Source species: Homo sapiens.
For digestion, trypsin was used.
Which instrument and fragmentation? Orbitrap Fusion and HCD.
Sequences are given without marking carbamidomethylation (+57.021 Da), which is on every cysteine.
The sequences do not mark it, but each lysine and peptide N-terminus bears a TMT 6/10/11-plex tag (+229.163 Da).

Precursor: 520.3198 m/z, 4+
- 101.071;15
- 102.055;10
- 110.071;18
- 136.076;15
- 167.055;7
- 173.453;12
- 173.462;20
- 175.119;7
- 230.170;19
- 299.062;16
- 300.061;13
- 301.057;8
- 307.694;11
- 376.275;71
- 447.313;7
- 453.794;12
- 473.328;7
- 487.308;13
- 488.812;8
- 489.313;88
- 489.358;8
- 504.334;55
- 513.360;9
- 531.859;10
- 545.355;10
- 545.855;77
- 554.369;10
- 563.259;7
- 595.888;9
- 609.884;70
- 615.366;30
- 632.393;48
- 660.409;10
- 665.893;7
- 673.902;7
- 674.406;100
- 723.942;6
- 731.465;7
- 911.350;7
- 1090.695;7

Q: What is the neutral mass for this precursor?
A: A neutral mass of 2077.250 Da follows from (m/z − 1.00728) × 4.

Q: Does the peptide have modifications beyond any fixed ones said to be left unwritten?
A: The answer is no.

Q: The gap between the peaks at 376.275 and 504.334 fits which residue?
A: Measured gap 128.059 versus residue mass 128.059: a match to glutamine (Q).

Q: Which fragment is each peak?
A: 376.275 y1; 504.334 y2; 632.393 y3; 731.465 y4; 453.794 b4 2+; 489.313 b5 2+; 1090.695 b6; 545.855 b6 2+; 609.884 b7 2+; 674.406 b8 2+; 723.942 b9 2+; 487.308 y2-NH3; 615.366 y3-NH3; 665.893 b8-NH3 2+; 101.071 imm(Q); 102.055 imm(E); 230.170 cleaved tag

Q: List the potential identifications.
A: KFTAAIQEVQQK
Reliability: almost certain

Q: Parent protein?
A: Dynein regulatory complex subunit 4 (GAS8, O95995), residues 348 to 359.

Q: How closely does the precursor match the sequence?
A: The m/z should be 520.3199 in theory, so the error is -0.2 ppm.

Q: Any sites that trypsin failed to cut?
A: Missed cleavages: 1; C-terminal to K1.

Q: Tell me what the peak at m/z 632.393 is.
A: At m/z 632.393: y3, corresponding to the last 3 residues (QQK), charge 1+.